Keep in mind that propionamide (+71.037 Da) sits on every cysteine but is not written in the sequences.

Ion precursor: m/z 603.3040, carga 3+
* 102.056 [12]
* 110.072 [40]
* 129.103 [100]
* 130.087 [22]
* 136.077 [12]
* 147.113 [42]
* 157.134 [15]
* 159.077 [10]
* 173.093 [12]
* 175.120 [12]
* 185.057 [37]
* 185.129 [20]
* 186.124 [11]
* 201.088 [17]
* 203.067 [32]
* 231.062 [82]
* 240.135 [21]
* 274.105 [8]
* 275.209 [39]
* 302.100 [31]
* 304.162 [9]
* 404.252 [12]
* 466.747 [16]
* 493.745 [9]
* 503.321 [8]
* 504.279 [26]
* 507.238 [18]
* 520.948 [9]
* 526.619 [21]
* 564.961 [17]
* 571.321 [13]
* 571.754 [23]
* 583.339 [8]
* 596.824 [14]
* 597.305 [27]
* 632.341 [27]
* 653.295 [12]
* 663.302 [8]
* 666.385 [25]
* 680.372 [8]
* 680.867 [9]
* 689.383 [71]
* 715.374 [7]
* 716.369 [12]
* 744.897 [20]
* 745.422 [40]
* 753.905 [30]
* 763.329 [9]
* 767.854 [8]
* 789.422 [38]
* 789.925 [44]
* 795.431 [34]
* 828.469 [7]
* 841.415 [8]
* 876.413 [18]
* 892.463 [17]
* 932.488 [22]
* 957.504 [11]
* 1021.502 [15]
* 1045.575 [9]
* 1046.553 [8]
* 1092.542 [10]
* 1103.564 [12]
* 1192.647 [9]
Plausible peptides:
* DDAEGKFLHEYVEKK - confident, 99%
Mods: none
Formula: C81H122N20O27
Theoretical neutral mass: 1806.8788 Da
Mass error: +6.3 ppm
Explained intensity: 70%
Backbone bonds with an ion: 13 of 14
Precursor neutral mass: 1806.890 Da
Order not shown by the fragments: G5-K6
Peaks accounted for: 102.056 is immonium E; 110.072 is immonium H; 129.103 is y1-H2O; 130.087 is y1-NH3; 136.077 is immonium Y; 147.113 is y1; 173.093 is int(AE-CO); 186.124 is int(GK); 201.088 is int(AE); 203.067 is a2; 231.062 is b2; 274.105 is a3; 275.209 is y2; 302.100 is b3; 404.252 is y3; 466.747 is y7^2+; 503.321 is y4; 507.238 is b9^2+; 526.619 is y13^3+; 564.961 is y14^3+; 596.824 is y9^2+; 597.305 is precursor-H2O^3+; 653.295 is b11^2+; 666.385 is y5; 680.372 is y11-H2O^2+; 680.867 is y11-NH3^2+; 689.383 is y11^2+; 744.897 is y12-H2O^2+; 753.905 is y12^2+; 763.329 is b7; 789.422 is y13^2+; 789.925 is y13^2+ isotope; 795.431 is y6; 876.413 is b8; 932.488 is y7; 1045.575 is y8; 1192.647 is y9

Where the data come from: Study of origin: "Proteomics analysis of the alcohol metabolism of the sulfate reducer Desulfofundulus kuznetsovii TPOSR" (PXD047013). The analysed material came from Desulfofundulus sp. TPOSR. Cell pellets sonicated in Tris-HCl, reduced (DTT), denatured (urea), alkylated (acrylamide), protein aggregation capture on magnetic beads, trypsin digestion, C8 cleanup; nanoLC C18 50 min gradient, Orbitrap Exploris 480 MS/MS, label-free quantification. Protease: trypsin. The spectra come from Orbitrap Exploris 480, and fragmentation was by HCD.